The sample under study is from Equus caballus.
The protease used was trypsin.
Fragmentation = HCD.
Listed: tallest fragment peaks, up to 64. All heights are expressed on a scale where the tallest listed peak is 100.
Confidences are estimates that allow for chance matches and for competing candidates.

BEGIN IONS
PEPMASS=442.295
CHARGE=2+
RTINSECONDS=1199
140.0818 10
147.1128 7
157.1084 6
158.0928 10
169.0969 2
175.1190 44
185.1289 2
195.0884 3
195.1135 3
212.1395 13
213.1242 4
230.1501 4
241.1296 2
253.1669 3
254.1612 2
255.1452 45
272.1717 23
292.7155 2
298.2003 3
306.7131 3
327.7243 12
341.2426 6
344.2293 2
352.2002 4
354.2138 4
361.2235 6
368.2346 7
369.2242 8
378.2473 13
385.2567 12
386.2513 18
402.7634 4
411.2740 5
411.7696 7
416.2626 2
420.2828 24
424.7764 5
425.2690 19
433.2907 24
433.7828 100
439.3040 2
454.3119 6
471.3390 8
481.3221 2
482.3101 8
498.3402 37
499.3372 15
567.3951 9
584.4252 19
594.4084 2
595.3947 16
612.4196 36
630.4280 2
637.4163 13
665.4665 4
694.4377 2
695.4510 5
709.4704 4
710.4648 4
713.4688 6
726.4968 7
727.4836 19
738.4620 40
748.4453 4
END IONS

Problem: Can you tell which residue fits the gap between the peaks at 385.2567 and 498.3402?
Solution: Peak-to-peak difference 113.0835; matches leucine or isoleucine (L/I), residue mass 113.0841.

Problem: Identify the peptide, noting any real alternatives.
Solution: KTRIIPR
Conf.: 0.99
Lower-ranked matches: n/a

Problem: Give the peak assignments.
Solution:
* 433.7828 = parent-NH3^2+
* 255.1452 = y2-NH3
* 175.1190 = y1
* 738.4620 = y6-NH3
* 498.3402 = y4
* 612.4196 = b5
* 433.2907 = parent-H2O^2+
* 272.1717 = y2
* 584.4252 = a5
* 386.2513 = b3
* 595.3947 = b5-NH3
* 499.3372 = b4
* 212.1395 = b2-H2O
* 378.2473 = y6^2+
* 637.4163 = y5-NH3
* 385.2567 = y3
* 327.7243 = y5^2+
* 158.0928 = y1-NH3
* 471.3390 = a4
* 369.2242 = b3-NH3
* 482.3101 = b4-NH3
* 157.1084 = y1-H2O
* 230.1501 = b2
* 213.1242 = b2-NH3
* 709.4704 = b6
* 306.7131 = b5^2+
* 298.2003 = b5-NH3^2+
* 254.1612 = y2-H2O
* 481.3221 = b4-H2O
* 594.4084 = b5-H2O

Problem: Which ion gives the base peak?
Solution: m/z 433.7828 is identified as parent-NH3^2+, representing the whole peptide after loss of ammonia.

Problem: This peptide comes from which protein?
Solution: H2A clustered histone 19 (A0A9L0RJJ9), residues 249 to 255 (not unique: other genes encoding it, 18).

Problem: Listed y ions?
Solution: y1, y2, y3, y4, y5 and y6.